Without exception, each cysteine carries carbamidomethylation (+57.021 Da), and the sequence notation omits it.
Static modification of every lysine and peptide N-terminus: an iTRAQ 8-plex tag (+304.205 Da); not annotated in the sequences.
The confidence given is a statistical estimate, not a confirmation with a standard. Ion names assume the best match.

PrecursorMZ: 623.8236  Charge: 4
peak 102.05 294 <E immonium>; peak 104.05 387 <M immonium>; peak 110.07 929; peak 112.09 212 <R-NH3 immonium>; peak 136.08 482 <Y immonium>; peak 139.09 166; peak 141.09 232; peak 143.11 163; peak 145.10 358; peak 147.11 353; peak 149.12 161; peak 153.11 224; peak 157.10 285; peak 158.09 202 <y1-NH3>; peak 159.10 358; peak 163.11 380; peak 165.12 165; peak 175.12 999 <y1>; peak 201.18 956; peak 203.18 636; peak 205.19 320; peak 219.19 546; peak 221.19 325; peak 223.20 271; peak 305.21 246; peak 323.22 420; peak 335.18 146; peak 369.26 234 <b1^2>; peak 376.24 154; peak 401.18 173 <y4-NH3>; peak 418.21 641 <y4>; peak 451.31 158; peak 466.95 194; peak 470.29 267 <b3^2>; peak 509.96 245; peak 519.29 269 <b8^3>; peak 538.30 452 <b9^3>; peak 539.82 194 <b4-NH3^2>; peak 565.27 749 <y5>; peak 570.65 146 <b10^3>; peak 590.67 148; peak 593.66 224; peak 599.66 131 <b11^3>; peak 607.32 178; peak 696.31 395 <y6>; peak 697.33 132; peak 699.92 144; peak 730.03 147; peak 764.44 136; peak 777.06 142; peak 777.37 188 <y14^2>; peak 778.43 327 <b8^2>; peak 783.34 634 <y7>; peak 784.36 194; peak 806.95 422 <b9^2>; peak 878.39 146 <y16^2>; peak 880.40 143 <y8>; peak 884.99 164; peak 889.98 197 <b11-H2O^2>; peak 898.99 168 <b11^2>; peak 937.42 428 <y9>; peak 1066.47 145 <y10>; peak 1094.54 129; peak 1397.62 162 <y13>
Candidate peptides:
1. KSDRPAYEGPSMFGGER	secure, 99%
PTMs: only the fixed ones | Elemental formula: C94[13C]14H170N30[15N]2O33S | Error: -3.5 ppm | Explained intensity: 48% | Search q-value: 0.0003

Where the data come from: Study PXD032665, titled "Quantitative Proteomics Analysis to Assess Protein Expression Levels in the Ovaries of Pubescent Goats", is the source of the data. The sample under study is from Capra hircus. Sample details: strain: Anhui white goat; material: ovary; itraq mix: prepubertal and pubertal ovaries. Digestion: trypsin. Instrument for these spectra: Q Exactive HF.